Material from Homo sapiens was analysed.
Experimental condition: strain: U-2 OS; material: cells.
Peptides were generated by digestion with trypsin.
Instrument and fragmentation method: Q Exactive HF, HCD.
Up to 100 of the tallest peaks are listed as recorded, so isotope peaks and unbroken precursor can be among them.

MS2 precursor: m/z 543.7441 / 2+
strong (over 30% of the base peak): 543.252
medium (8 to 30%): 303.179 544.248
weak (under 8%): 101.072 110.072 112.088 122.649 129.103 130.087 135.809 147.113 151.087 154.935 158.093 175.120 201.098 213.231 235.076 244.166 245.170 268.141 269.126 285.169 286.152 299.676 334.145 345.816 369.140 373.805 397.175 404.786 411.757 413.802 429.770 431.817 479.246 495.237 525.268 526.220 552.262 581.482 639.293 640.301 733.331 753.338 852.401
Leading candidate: M[+15.9949]SVNSGSSSSK
Confidence: secure
Matched intensity: 7%; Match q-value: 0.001; Neutral mass: 1085.474 Da; Residues the ladder does not order: M1-S2
Assignments:
  147.113 y1 +K
  495.237 y5
  552.262 y6 +G
  639.293 y7 +S
  753.338 y8 +N
  852.401 y9 +V
  235.076 b2 +M[+15.9949]S
  334.145 b3 +V
  129.103 y1-18
  130.087 y1-17
  640.301 y7 isotope